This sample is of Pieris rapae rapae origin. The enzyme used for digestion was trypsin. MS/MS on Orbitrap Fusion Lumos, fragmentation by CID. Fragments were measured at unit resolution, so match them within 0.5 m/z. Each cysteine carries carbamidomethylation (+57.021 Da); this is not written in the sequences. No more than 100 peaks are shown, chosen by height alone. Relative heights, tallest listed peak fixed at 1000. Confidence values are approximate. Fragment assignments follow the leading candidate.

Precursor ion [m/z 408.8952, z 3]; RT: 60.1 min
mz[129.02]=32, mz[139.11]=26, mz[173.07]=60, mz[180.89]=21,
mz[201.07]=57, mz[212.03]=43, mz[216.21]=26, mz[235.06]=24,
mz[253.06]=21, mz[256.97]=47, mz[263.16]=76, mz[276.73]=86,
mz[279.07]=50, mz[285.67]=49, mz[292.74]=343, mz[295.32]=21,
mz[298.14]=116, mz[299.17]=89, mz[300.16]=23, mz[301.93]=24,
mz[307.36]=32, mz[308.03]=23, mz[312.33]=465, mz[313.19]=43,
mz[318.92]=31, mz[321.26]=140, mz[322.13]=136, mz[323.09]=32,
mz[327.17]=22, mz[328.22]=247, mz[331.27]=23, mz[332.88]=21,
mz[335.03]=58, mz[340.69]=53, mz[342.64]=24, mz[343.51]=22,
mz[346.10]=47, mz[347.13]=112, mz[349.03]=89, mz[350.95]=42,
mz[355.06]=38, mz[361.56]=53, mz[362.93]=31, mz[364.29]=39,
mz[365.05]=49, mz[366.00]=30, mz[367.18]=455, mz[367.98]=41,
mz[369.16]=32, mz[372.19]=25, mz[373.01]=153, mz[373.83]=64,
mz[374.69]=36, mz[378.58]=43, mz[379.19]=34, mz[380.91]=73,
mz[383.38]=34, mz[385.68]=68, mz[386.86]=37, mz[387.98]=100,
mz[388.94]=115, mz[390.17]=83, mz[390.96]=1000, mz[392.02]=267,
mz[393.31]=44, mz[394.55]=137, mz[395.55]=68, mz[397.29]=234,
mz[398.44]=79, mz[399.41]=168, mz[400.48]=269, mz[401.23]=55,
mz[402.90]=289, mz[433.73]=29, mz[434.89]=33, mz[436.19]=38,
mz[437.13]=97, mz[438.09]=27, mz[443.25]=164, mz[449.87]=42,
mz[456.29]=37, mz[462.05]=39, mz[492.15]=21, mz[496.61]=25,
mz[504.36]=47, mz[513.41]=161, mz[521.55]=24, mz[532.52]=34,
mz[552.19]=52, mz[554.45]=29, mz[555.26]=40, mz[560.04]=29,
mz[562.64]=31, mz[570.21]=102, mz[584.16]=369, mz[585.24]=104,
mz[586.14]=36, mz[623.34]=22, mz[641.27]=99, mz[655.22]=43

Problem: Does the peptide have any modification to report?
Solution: None.

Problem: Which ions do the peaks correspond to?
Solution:
ion	m/z
b7-H2O++	312.33
y4	584.16
y4++	292.74
precursor-H2O+++	402.90
y5++	328.22
b7++	321.26
b8++	394.55
y2	322.13
y4 M+1	585.24
b6	570.21
b7	641.27
y3	437.13
b6-H2O++	276.73
y5	655.22
y3 M+1	438.09

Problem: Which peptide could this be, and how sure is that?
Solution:
1. KIVGATAFDFR | very high, 98%